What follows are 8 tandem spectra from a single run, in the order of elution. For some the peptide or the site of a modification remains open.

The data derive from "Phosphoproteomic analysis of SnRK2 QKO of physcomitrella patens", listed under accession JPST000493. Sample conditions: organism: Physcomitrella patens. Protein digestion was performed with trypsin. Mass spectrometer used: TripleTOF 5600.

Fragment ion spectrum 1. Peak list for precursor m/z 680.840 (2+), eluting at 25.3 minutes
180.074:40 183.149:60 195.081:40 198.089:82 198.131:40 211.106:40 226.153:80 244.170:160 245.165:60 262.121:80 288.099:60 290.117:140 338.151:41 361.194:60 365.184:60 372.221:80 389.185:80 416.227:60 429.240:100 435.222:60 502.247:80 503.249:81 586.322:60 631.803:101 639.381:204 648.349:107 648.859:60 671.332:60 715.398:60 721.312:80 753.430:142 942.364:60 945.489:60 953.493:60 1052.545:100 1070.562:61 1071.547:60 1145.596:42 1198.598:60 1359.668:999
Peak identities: -
Likeliest peptide: no confident match

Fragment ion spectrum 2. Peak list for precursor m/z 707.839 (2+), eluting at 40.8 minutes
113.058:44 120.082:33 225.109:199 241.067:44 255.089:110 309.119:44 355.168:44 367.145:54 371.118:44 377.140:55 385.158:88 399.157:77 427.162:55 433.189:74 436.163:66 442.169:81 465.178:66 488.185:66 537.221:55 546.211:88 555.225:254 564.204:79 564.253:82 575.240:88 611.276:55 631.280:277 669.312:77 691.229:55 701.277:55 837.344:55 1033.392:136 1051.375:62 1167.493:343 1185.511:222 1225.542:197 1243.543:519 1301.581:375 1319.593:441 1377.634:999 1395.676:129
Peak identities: -
Likeliest peptide: unidentified

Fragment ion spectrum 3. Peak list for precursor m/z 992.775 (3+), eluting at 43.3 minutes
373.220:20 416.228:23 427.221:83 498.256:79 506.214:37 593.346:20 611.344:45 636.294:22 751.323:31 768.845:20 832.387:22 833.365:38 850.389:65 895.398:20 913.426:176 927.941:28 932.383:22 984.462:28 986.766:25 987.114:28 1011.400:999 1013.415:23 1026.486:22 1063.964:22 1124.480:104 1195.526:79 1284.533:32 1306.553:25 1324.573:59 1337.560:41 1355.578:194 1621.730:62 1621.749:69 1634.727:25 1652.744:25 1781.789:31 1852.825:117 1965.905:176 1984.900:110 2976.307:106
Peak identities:
1011.400: y(9)
1124.480: y(10) +I
1195.526: y(11) +A
1324.573: y(12) +E
1621.730: y(15) +PTV
1063.964: y(20)^2+
636.294: b(6)
751.323: b(7) +D
850.389: b(8) +V
1284.533: b(12)
1355.578: b(13) +A
1652.744: b(16) +PTV
1781.789: b(17) +E
1852.825: b(18) +A
1965.905: b(19) +I
913.426: y(9)-98
1306.553: y(12)-18
832.387: b(8)-18
833.365: b(8)-17
1337.560: b(13)-18
1634.727: b(16)-18
986.766: p-18^3+
987.114: p-17^3+
2976.307: p
427.221: internal PTVE
498.256: internal PTVEA
Likeliest peptide: VYNTSADVTM(+15.99)DAAPTVEAIPSTDAS(+79.97)PEK
Confidence in the match: fair
Other candidates: VYNTSADVTM(+15.99)DAAPTVEAIPS(+79.97)TDASPEK (speculative); VYNTSADVTM(+15.99)DAAPTVEAIPST(+79.97)DASPEK (speculative)
These differ only in where the modification sits.

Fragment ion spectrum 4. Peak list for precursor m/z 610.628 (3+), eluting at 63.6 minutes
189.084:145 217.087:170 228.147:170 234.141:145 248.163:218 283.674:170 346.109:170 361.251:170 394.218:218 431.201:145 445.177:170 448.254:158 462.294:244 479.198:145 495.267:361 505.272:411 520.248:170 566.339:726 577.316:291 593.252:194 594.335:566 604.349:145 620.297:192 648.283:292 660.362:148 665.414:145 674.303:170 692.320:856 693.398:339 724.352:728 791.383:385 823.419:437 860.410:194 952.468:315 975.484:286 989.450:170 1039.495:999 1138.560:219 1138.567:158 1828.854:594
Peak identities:
248.163: y(2) +TK
361.251: y(3) +I
462.294: y(4) +T
577.316: y(5) +D
724.352: y(6) +M(+15.99)
823.419: y(7) +V
952.468: y(8) +E
1039.495: y(9) +S
520.248: y(9)^2+
1138.567: y(10) +V
228.147: b(2) +RA
593.252: b(5) +PS(+79.97)T
692.320: b(6) +V
791.383: b(7) +V
660.362: y(6)-64
394.218: b(4)-98
495.267: b(5)-98
594.335: b(6)-98
674.303: b(6)-18
693.398: b(7)-98
860.410: b(8)-18
431.201: b(8)-17^2+
989.450: b(9)-18
Likeliest peptide: RAPS(+79.97)TVVSEVM(+15.99)DTITK
Confidence in the match: good
Residues the ladder does not order: R1-A2, P3-T5, T15-K16

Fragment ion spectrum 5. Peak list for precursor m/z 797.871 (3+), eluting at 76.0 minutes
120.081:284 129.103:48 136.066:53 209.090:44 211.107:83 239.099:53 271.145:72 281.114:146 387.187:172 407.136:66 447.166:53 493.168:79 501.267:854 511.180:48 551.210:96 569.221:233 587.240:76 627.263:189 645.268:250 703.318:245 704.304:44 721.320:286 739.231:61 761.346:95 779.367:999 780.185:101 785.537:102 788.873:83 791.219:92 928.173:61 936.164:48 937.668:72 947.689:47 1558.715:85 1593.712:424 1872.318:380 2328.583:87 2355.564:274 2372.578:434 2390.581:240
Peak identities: -
Likeliest peptide: no confident match

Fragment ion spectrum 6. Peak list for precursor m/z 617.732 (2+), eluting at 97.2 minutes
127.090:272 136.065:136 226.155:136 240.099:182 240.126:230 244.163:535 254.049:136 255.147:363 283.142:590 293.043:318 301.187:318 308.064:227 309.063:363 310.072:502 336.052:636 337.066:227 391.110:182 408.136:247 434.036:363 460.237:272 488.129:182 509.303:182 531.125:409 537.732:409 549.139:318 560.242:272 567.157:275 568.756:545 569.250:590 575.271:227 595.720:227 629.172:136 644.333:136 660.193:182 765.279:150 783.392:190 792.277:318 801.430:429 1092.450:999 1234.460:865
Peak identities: -
Likeliest peptide: unidentified

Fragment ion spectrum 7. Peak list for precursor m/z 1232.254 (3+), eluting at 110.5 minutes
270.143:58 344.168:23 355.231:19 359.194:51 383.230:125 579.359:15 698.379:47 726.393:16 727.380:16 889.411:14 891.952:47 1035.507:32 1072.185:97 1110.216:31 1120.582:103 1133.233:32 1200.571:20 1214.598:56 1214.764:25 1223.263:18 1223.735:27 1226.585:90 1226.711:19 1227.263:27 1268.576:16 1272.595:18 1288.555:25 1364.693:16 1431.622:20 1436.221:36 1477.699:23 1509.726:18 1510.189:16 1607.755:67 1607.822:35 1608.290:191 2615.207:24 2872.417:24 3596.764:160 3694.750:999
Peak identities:
359.194: y(3) +PDK
698.379: y(6) +EPL
1120.582: y(10)
891.952: y(16)^2+
1035.507: y(19)^2+ +ESA
1214.598: y(23)^2+
1436.221: y(28)^2+
1509.726: y(29)^2+ +M(+15.99)
1607.755: y(31)^2+ +PV
270.143: b(3)-98
383.230: b(4)-98
579.359: b(6)-98
726.393: b(7)-98
1226.585: p-17^3+
3694.750: p
Likeliest peptide: S(+79.97)LSLPVM(+15.99)GSLADTGSIESAPAHEDLPPLDEPLPDK
Confidence in the match: tentative
Other candidates: SLS(+79.97)LPVM(+15.99)GSLADTGSIESAPAHEDLPPLDEPLPDK (tentative)
These differ only in where the modification sits.

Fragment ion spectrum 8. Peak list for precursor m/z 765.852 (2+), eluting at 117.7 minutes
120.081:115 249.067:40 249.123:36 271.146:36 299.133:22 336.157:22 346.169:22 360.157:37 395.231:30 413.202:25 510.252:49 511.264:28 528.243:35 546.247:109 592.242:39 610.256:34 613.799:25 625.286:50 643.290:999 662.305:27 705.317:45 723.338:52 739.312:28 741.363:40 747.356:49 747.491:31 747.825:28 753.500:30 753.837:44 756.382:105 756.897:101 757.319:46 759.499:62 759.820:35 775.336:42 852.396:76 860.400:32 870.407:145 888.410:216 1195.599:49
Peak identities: -
Likeliest peptide: none found